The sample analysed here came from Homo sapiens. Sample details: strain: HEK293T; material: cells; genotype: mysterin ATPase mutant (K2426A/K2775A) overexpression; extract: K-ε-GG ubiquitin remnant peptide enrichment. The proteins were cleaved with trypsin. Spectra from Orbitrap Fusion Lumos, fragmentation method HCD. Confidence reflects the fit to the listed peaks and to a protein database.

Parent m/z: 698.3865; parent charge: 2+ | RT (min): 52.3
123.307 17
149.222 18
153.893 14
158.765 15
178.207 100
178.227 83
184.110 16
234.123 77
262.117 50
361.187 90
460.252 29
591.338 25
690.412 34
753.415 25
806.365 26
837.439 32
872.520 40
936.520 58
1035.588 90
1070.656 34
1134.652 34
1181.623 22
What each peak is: 591.34 -> y4; 690.41 -> y5 +V; 837.44 -> y6 +M[Oxidation]; 936.52 -> y7 +V; 1035.59 -> y8 +V; 1134.65 -> y9 +V; 262.12 -> b2 +NF; 361.19 -> b3 +V; 460.25 -> b4 +V; 872.52 -> y7-CH4SO; 1070.66 -> y9-CH4SO; 234.12 -> a2
Possible peptides:
1. NFVVVM[Oxidation]VTK[GG]TK: good
Precursor error: -0.5 ppm
Backbone bonds with an ion: 6 of 10
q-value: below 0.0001
Organism: Homo sapiens
Measured neutral mass: 1394.758 Da
Stretches of unproven order: N1-F2, T8-K11